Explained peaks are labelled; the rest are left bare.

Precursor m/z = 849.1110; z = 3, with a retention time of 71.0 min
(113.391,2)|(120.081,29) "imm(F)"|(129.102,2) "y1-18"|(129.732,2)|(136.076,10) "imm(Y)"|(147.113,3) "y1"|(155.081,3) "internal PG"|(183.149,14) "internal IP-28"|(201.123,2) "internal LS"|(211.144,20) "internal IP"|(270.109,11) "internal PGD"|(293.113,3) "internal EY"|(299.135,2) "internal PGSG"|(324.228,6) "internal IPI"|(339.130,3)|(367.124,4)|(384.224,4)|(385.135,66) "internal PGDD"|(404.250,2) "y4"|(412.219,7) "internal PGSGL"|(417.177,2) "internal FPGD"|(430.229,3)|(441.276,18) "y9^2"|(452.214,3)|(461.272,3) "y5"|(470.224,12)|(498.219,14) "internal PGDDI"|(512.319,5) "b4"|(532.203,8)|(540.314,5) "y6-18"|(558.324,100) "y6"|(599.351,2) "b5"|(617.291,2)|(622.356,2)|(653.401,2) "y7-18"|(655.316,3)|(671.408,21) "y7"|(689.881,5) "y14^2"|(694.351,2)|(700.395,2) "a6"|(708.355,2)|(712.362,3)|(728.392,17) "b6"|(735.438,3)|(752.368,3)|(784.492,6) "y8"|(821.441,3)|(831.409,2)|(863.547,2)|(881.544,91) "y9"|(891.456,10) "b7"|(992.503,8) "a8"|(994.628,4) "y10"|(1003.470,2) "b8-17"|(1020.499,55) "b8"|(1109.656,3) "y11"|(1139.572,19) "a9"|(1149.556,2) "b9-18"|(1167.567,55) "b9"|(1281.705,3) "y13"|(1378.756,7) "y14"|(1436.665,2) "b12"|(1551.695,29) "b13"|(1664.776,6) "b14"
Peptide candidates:
1. RELLSEYEFPGDDIPIIPGSGLK	99%
Molecular formula: C116H181N27O37
Monoisotopic mass: 2544.3112 Da
Precursor mass error: +0.0 ppm
Cleavages seen: 16 of 22
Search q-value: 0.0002
Observed mass: 2544.311 Da
Peptide ends: one end was not made by the enzyme

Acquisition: Proteolytic enzyme: trypsin. The instrument in this experiment was Orbitrap Exploris 480; ions were fragmented by HCD.